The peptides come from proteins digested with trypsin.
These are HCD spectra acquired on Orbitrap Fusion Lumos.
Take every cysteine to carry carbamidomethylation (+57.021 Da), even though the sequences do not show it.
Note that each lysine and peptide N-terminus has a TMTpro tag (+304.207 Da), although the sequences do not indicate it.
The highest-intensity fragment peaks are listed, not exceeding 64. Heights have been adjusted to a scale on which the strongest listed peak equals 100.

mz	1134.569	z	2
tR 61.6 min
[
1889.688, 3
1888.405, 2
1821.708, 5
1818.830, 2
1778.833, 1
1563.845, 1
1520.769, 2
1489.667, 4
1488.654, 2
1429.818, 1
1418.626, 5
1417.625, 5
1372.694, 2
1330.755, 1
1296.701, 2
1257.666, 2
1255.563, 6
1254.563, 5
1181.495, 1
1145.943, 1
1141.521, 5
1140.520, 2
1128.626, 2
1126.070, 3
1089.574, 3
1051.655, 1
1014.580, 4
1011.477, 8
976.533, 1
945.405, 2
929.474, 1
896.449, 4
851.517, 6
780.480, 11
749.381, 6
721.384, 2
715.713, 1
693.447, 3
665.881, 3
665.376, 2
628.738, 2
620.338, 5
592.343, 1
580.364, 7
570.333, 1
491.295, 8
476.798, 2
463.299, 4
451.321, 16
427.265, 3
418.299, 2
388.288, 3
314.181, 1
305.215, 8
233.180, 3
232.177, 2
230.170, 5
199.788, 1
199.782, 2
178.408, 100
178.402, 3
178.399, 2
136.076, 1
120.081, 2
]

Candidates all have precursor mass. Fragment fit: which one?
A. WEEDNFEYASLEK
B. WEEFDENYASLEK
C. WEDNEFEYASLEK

Best fit: B
Counting the matched b and y ions gives 12 for A, 18 for B and 11 for C.

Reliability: high, 99%
Ions assigned:
imm(F): 120.081
imm(Y): 136.076
whole tag: 305.215
y1: 451.321
a1: 463.299
b1: 491.295
y2: 580.364
a2: 592.343
b2: 620.338
y3: 693.447
a3: 721.384
b3: 749.381
y4: 780.480
y5: 851.517
b4: 896.449
b5: 1011.477
y6: 1014.580
y7: 1128.626
b6: 1140.520
b7: 1254.563
b7 13C: 1255.563
y8: 1257.666
y9: 1372.694
b8: 1417.625
b8 13C: 1418.626
b9: 1488.654